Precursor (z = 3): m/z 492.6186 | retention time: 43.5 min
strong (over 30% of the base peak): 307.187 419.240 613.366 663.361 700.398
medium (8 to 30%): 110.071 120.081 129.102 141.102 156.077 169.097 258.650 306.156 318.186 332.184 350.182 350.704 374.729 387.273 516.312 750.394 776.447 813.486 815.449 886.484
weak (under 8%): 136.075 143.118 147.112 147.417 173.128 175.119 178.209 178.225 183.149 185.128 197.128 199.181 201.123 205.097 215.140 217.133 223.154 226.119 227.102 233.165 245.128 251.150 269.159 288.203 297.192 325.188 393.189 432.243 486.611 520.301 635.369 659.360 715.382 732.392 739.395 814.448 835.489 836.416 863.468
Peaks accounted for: y1 +R = 175.119 | y2 +L = 288.203 | y3 +V = 387.273 | y5 +PE = 613.366 | y5^2 = 307.187 | y6 +S = 700.398 | y6^2 = 350.704 | y7 +L = 813.486 | b2 +PA = 169.097 | b3 +H = 306.156 | b4 +L = 419.240 | b5^2 +P = 258.650 | b6 +F = 663.361 | b6^2 = 332.184 | b7 +L = 776.447 | b8^2 +S = 432.243 | y9-H2O^2 = 520.301 | a2 = 141.102 | a6 = 635.369 | precursor-H2O^3 = 486.611 | int(LS-CO) = 173.128 | int(LS) = 201.123 | int(PF-CO) = 217.133 | int(HL-CO) = 223.154 | int(PE) = 227.102 | int(PF) = 245.128 | int(HL) = 251.150 | immonium H = 110.071 | immonium F = 120.081
Plausible peptides:
1. PAHLPFLSPEVLR: 0.99
Mods: none | Formula: C70H110N18O17 | Calculated monoisotopic mass: 1474.8296 Da | Error: +2.9 ppm | Bonds covered: 10 of 12 | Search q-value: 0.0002 | Neutral mass: 1474.834 Da

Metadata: Sample conditions: run type: standard; material: synthetic tryptic peptide pool. The instrument in this experiment was Orbitrap Fusion ETD; ions were fragmented by HCD. No biological sample was used; the peptides were synthesised.